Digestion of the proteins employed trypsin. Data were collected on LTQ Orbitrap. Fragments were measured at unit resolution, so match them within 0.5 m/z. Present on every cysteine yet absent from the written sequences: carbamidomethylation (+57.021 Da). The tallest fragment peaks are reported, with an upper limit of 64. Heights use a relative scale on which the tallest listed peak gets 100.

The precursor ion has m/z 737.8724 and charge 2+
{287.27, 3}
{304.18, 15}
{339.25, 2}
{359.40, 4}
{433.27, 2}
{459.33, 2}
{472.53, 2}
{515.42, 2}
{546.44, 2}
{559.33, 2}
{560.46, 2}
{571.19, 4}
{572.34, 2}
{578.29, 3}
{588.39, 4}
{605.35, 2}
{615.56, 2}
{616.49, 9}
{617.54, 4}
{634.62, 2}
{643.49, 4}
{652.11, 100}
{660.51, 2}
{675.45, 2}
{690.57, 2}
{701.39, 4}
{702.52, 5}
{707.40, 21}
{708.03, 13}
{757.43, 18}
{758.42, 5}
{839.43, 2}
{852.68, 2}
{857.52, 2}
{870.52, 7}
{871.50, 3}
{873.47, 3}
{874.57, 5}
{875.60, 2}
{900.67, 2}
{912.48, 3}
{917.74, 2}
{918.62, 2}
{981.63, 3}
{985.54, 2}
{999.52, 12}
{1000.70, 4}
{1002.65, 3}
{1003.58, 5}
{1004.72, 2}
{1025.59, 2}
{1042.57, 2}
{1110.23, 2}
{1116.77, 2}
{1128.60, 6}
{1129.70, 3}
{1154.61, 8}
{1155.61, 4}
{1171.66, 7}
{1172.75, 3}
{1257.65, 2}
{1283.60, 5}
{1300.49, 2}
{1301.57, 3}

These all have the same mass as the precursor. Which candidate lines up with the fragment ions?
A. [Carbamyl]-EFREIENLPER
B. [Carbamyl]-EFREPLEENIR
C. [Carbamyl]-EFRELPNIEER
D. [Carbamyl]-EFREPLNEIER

Option C, [Carbamyl]-EFRELPNIEER. A count of matched b and y ions gives 11 for A, 10 for B, 15 for C and 12 for D.

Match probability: 90%
Peak labels:
m/z 304.18: y2
m/z 433.27: y3
m/z 546.44: y4
m/z 757.43: y6
m/z 870.52: y7
m/z 999.52: y8
m/z 578.29: y9(2+)
m/z 652.11: y10(2+)
m/z 605.35: b4
m/z 1042.57: b8
m/z 1171.66: b9
m/z 981.63: y8-18
m/z 459.33: b3-17
m/z 588.39: b4-17
m/z 701.39: b5-17
m/z 912.48: b7-17
m/z 1154.61: b9-17
m/z 1283.60: b10-17
m/z 758.42: y6 iso1
m/z 871.50: y7 iso1
m/z 1000.70: y8 iso1
m/z 1172.75: b9 iso1